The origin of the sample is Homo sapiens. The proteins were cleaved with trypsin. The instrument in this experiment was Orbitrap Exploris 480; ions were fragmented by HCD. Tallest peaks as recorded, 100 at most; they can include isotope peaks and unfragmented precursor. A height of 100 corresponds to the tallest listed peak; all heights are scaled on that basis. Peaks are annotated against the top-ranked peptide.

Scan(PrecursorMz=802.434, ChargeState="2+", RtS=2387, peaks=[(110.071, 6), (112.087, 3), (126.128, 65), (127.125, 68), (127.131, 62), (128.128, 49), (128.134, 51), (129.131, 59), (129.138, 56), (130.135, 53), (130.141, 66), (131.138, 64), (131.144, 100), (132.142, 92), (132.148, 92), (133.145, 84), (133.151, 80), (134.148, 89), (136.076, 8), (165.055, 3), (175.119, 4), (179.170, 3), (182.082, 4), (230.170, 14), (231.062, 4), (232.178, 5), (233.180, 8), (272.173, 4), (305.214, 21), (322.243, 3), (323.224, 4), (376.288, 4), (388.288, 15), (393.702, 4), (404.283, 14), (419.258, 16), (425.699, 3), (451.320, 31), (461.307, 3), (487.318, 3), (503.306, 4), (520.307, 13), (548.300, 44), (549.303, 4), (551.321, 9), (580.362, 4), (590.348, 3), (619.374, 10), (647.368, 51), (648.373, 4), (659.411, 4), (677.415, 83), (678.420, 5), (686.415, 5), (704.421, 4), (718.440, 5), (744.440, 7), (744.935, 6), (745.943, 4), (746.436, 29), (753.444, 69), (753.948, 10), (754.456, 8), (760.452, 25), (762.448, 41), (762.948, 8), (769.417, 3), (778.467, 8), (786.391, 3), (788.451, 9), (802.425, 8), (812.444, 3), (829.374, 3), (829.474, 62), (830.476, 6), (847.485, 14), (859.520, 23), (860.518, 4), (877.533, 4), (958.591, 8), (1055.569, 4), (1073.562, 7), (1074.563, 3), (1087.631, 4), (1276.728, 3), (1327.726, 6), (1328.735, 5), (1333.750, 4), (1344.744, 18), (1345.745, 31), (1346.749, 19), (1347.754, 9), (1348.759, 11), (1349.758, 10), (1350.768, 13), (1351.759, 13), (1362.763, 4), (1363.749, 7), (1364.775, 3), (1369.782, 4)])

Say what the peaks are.
tag reporter 131.144; tag reporter 132.148; tag reporter 132.142; tag reporter 134.148; tag reporter 133.145; y3 677.415; tag reporter 133.151; precursor-H3PO4++ 753.444; tag reporter 127.125; tag reporter 130.141; tag reporter 126.128; tag reporter 131.138; b5-H3PO4 829.474; tag reporter 127.131; tag reporter 129.131; tag reporter 129.138; tag reporter 130.135; b3 647.368; tag reporter 128.134; tag reporter 128.128; b2 548.300; y1 451.320; b4 746.436; y4-H3PO4 760.452; y5-H3PO4 859.520; cleaved tag 305.214; b1 419.258; a2 520.307; a3 619.374; precursor-H3PO4++ M+1 753.948; precursor-H3PO4++ M+2 754.456; y6-H3PO4 958.591; b5-H3PO4 M+1 830.476; y3 M+1 678.420; a4 718.440; y7-H3PO4 1087.631; b3 M+1 648.373; b7-H3PO4 1055.569; y2 580.362; b2 M+1 549.303; y5-H3PO4 M+1 860.518; y3-H2O 659.411

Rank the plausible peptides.
[TMTpro]-NEVVT[Phospho]PEK[TMTpro]
Conf.: firm